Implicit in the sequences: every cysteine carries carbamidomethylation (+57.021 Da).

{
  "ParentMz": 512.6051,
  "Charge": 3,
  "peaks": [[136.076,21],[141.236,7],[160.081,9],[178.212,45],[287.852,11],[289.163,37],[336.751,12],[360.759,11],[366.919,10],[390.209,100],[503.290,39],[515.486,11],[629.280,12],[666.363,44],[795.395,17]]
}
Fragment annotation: 289.163 -> y3; 390.209 -> y4; 503.290 -> y5; 666.363 -> y6; 795.395 -> y7; 136.076 -> imm(Y)
Peptide: ATLNELVEYITGGR 0.90
Calculated monoisotopic mass: 1534.7991 Da
Precursor error: -3.7 ppm
Matched intensity: 67%
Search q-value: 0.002
Protein: Serine/threonine protein phosphatase 2A regulatory subunit (LOC113504892, A0A7E5WRC6)
Position in protein: 85-98
Protein's organism: Trichoplusia ni
Order not shown by the fragments: A1-V7, G12-R14

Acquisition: Species listed for the study: Spodoptera frugiperda and Trichoplusia ni. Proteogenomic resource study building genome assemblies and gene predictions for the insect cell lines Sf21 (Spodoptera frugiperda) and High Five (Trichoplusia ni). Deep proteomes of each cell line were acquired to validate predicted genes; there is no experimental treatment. The sample: strain: High Five; material: cells; extract: tryptic peptides, high pH reversed-phase prefractionated; method: MaxQuant Andromeda peak list, HCD FTMS. Cleavage enzyme: trypsin. Note that fragments of known charge are reported as if singly charged.